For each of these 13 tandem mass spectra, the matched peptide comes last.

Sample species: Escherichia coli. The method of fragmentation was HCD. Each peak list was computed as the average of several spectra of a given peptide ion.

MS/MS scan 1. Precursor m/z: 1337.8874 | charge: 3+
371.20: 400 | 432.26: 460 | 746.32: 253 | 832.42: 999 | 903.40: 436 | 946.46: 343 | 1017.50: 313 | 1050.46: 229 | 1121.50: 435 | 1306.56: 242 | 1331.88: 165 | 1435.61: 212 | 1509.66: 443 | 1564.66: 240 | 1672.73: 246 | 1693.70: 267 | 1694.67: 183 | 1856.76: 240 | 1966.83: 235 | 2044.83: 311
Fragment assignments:
y3	432.26
y7	832.42
y14	1694.67
b3	371.20
b8	903.40
b9	1050.46
b10	1121.50
b14	1509.66
b15	1672.73
b17	1966.83
b14-H2O++	746.32
p-H2O+++	1331.88
Possible peptides:
1. RVDTC(cam)AAEFATDTAYMYSTYEEEC(cam)EAN(deam)PSTDREK, good, 90%
Order not fixed by the main ion series: R1-D3, T4-E8, T11-A14, M16-Y17, S18-Y20, E21-N27, P28-D31, R32-K34

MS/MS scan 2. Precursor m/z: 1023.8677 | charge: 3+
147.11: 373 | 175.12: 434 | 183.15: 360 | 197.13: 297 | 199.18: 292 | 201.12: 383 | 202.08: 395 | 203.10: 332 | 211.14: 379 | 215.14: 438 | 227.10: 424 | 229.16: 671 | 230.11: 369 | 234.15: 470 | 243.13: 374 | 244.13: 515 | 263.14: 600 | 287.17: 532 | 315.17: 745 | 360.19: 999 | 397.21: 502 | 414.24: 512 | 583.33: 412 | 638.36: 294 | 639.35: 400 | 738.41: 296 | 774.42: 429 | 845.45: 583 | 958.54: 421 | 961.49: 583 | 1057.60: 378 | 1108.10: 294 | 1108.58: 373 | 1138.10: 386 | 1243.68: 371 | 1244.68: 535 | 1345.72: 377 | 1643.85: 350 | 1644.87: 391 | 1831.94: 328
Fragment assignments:
y1	147.11
y7	774.42
y8	845.45
y9	958.54
y10	1057.60
y15	1643.85
y17	1831.94
y21++	1108.10
b3	202.08
b4	315.17
b5	414.24
a4	287.17
y15 isotope	1644.87
Possible peptides:
1. SGGLVVNDIAQLAGMSEQEIVLAAEAAREK, good, 90%
Order not fixed by the main ion series: S1-G3, V6-I9, A10-A13, G14-M15, S16-I20, A24-E29

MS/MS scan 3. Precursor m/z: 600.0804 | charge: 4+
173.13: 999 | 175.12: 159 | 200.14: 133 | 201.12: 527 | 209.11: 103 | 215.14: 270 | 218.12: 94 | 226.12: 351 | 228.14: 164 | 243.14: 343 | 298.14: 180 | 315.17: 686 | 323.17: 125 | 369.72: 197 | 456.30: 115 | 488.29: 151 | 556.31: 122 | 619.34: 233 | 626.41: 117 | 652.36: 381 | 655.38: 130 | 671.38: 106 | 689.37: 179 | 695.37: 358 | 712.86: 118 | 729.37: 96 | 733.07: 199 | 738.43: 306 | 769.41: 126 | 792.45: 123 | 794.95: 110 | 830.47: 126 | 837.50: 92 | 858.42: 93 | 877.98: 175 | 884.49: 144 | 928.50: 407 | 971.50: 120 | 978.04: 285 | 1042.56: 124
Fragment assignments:
y1	175.12
y4	488.29
y6	738.43
y6++	369.72
y7	837.50
y13++	792.45
y15++	877.98
y16++	928.50
y16+++	619.34
y17++	978.04
y17+++	652.36
y18++	1042.56
y18+++	695.37
y19+++	733.07
b2	201.12
a2	173.13
internal IE-CO	215.14
internal IE	243.14
Possible peptides:
1. SIIEVTGNPRHDQLVHLIAER, firm, 99%
Order not fixed by the main ion series: S1-I2, G7-N8, P9-L14, H16-L17, I18-E20

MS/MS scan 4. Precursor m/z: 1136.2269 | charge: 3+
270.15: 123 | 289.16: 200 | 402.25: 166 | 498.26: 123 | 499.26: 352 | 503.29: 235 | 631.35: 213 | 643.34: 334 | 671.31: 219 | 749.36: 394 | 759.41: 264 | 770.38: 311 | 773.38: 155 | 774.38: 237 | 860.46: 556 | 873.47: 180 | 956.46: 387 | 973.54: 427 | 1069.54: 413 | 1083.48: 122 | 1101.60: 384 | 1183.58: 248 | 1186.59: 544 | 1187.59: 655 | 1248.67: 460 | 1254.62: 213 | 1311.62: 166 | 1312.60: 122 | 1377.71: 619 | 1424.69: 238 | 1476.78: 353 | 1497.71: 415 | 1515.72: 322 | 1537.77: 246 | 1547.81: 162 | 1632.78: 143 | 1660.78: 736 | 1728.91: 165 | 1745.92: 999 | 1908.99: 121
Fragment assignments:
y2	289.16
y3	402.25
y4	503.29
y5	631.35
y6	759.41
y7	860.46
y8	973.54
y9	1101.60
y10	1248.67
y11	1377.71
y12	1476.78
y13	1547.81
y15	1745.92
y15++	873.47
y16	1908.99
b5	499.26
b7	671.31
b8	770.38
b9	956.46
b10	1069.54
b11	1183.58
b12	1254.62
y15-NH3	1728.91
internal PTA	270.15
internal PTAVE	498.26
Possible peptides:
1. RLGGN(deam)GDVWLNAN(deam)EYPTAVEFQLTQQTLNR, firm, 98%
Order not fixed by the main ion series: R1-N5, G6-D7, N13-E14, P16-T17, N29-R30

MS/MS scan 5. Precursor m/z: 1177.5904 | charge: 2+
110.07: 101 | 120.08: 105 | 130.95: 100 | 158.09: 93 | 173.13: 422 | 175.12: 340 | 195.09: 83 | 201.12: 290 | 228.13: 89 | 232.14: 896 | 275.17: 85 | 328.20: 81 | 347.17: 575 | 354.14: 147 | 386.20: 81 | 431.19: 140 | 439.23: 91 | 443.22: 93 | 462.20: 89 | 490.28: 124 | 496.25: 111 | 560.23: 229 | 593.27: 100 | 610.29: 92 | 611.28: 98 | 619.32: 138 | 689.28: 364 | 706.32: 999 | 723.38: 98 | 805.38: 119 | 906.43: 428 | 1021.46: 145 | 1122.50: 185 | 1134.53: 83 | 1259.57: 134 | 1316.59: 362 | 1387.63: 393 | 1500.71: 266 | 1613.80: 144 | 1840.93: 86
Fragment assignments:
y1	175.12
y2	232.14
y3	347.17
y4	462.20
y6	706.32
y7	805.38
y8	906.43
y9	1021.46
y10	1122.50
y11	1259.57
y12	1316.59
y13	1387.63
y14	1500.71
y15	1613.80
y18	1840.93
b2	201.12
b4	386.20
b5	443.22
y1-NH3	158.09
b6-H2O	496.25
b8-H2O	610.29
b8-NH3	611.28
b9-H2O	723.38
a2	173.13
internal GH	195.09
internal GGL	228.13
internal HTD	354.14
immonium H	110.07
immonium F	120.08
Possible peptides:
1. SIGQGAGGLLLAGHTDTVPFDDGR, firm, 99%
Order not fixed by the main ion series: S1-I2, G3-Q4, G7-L9, P19-F20

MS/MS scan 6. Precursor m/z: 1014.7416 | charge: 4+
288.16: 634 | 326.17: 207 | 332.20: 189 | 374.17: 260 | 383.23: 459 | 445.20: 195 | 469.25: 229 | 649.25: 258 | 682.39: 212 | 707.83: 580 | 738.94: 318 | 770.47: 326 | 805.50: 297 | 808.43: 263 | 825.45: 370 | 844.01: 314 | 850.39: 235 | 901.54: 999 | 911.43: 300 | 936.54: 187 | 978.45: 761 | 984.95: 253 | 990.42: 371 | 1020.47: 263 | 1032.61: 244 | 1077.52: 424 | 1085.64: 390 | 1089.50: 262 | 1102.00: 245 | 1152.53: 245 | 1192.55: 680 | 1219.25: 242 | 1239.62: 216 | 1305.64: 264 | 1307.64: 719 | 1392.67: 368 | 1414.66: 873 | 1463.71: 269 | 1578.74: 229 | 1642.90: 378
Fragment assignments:
y3	332.20
y4	469.25
y7	850.39
y9	978.45
y10	1077.52
y11	1192.55
y12	1305.64
y13	1392.67
y14	1463.71
y15	1578.74
y18++	984.95
y19++	1020.47
y20++	1102.00
y21++	1152.53
y33+++	1219.25
b3	288.16
b4-H2O	383.23
internal IPD	326.17
Possible peptides:
1. SISIPDQDRLWLSAGLTYAFNEDASIDVGASYMHGQK, good, 90%
Order not fixed by the main ion series: S1-S3, P5-L16, F20-E22, G29-A30, S31-M33, G35-K37

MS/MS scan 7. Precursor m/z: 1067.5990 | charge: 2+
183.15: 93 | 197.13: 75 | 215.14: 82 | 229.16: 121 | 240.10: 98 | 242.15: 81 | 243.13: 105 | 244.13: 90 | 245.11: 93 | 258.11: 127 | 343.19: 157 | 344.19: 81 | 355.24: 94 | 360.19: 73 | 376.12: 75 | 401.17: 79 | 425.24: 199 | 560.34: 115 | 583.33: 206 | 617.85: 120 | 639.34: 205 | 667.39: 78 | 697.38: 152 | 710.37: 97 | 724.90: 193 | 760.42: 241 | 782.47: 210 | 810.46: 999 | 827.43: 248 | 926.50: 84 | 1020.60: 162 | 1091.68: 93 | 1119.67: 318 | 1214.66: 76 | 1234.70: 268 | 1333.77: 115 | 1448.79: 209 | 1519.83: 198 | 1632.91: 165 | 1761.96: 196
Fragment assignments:
b2	343.19
b6	697.38
b7	810.46
b9	1020.60
b10	1119.67
b10++	560.34
b11	1234.70
b11++	617.85
b12	1333.77
b12++	667.39
b13	1448.79
b13++	724.90
b14	1519.83
b14++	760.42
b15	1632.91
b16	1761.96
y3-H2O	355.24
a7	782.47
a10	1091.68
internal LE-CO	215.14
internal EQ-H2O	240.10
internal QL	242.15
internal LE	243.13
internal EQ	258.11
internal DVDA	401.17
internal PLVD	425.24
internal PLVDVD	639.34
b2 isotope	344.19
Possible peptides:
1. RWPGSLLPLVDVDALEQLL, firm, 98%
Order not fixed by the main ion series: R1-W2, P3-L6, P8-L9, Q17-L19

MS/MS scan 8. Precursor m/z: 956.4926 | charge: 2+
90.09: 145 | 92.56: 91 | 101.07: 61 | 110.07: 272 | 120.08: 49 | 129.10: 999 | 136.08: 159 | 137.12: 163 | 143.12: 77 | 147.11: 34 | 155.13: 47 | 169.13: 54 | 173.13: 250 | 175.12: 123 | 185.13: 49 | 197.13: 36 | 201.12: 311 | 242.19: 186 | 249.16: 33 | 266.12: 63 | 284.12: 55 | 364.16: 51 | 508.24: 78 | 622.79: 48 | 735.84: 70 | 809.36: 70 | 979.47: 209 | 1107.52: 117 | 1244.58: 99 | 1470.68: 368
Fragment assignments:
y1	175.12
y4	508.24
y7	809.36
y9	979.47
y10	1107.52
y11	1244.58
y11++	622.79
y13	1470.68
y13++	735.84
b2	201.12
a2	173.13
internal LA	185.13
internal LK	242.19
internal HQ	266.12
internal PEH	364.16
immonium Q	101.07
immonium H	110.07
Possible peptides:
1. SLLKPEHQGLATEVMCR, firm, 99%
Order not fixed by the main ion series: S1-L2, L3-K4, P5-E6, G9-L10, A11-E13, V14-C16

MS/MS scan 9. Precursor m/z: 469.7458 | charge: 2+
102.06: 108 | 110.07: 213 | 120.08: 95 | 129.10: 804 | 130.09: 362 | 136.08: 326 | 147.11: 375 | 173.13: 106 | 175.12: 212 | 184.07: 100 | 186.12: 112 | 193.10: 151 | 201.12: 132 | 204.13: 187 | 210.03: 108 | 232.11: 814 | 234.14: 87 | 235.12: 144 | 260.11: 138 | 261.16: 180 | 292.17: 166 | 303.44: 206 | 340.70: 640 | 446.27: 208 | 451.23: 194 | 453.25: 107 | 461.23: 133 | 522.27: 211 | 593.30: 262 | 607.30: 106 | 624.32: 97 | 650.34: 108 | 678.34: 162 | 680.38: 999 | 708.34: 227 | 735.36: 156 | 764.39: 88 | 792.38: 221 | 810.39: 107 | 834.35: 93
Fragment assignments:
y1	147.11
y2	204.13
y3	261.16
b4	607.30
b5	678.34
b6	735.36
b7	792.38
y1-H2O	129.10
y1-NH3	130.09
y2-H2O	186.12
a5	650.34
a7	764.39
p-NH3++	461.23
immonium Y	136.08
Possible peptides:
1. RWTYAGGK, firm, 99%
Order not fixed by the main ion series: R1-Y4

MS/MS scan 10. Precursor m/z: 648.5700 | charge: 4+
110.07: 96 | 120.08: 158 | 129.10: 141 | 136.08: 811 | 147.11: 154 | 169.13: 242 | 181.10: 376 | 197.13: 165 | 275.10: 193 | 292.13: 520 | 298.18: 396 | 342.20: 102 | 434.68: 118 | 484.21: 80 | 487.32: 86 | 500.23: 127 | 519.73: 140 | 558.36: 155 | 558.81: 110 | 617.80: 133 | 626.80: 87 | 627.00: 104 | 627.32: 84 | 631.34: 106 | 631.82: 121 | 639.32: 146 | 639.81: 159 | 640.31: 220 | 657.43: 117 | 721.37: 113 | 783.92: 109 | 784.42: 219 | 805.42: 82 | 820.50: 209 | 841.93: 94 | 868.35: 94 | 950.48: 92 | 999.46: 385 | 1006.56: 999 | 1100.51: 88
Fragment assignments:
y1	147.11
y6	721.37
y8	950.48
b8	868.35
b8++	434.68
b9++	484.21
b10++	519.73
b12++	626.80
y1-H2O	129.10
b12-H2O++	617.80
immonium H	110.07
immonium F	120.08
Possible peptides:
1. SHREDADGVALTFELTQSEETKK, good, 90%
Order not fixed by the main ion series: S1-G8, L11-T12, F13-L15, T16-Q17, S18-K22

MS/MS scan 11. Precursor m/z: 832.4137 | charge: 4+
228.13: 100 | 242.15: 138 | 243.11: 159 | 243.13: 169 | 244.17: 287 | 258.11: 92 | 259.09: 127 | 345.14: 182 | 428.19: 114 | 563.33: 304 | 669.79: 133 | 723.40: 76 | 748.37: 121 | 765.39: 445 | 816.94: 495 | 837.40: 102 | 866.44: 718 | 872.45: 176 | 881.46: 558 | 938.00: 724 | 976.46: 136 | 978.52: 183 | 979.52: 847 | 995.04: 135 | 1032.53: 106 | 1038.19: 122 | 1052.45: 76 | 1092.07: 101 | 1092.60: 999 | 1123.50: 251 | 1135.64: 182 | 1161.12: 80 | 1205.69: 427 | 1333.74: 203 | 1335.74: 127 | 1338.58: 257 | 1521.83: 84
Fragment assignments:
y2	244.17
y4	563.33
y6	765.39
y7	866.44
y8	979.52
y9	1092.60
y10	1205.69
y11	1333.74
y14++	816.94
y15++	881.46
y16++	938.00
y20++	1161.12
b3	345.14
y15-H2O++	872.45
internal QI	242.15
internal NQ	243.11
internal LE	243.13
internal QE	258.11
internal EE	259.09
internal GNQQ	428.19
Possible peptides:
1. SQEEFFHTFN(deam)ALLEGNQQIILTSDRYPK, good, 85%
2. none of these, speculative, 15%
Order not fixed by the main ion series: S1-E3, E4-T8, F9-L12, G15-Q17, S23-D24, R25-Y26, P27-K28

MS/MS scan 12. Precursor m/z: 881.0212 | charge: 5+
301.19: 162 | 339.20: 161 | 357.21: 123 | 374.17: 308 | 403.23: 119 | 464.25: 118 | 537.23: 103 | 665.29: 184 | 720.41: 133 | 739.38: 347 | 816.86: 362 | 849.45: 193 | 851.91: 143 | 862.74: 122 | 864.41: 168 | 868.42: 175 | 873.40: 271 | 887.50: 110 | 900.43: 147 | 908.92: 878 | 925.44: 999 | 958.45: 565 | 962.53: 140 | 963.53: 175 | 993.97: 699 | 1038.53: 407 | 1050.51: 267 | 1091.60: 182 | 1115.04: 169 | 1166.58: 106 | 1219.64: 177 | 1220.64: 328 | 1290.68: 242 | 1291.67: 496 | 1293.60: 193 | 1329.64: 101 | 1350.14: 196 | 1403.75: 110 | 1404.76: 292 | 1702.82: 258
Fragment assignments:
y3	301.19
y4	464.25
y7	739.38
y8	868.42
y9	925.44
y10	1038.53
y11	1166.58
y12	1329.64
y15	1702.82
y15++	851.91
b14++	816.86
b15++	873.40
b16++	908.92
b17++	958.45
b18++	993.97
b19++	1050.51
b20++	1115.04
b23++	1293.60
b23+++	862.74
b24++	1350.14
b24+++	900.43
internal PFE	374.17
internal PFEY	537.23
internal PFEYQ	665.29
Possible peptides:
1. RIGSDEMWDRAEADLAVALEENNIPFEYQLGEGAFYGPK, good, 90%
Order not fixed by the main ion series: R1-D14, E21-N23, P25-E27, G33-F35, G37-K39

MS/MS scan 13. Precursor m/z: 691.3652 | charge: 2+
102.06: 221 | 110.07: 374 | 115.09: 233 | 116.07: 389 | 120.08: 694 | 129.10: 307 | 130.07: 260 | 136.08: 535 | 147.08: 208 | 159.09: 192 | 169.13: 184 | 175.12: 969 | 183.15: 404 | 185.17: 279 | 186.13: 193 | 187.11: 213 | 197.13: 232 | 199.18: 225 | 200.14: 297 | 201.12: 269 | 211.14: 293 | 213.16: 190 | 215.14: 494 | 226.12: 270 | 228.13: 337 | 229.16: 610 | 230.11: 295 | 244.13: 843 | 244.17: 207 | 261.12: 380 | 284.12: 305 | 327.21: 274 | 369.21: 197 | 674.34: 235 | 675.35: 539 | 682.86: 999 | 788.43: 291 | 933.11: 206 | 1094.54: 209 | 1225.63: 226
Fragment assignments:
y1	175.12
y10	1225.63
b6	674.34
b9	1094.54
b3-H2O	369.21
p-NH3++	682.86
immonium F	120.08
immonium W	159.09
Possible peptides:
1. RVMMGVWSFLR, good, 90%
Order not fixed by the main ion series: V2-V6, W7-F9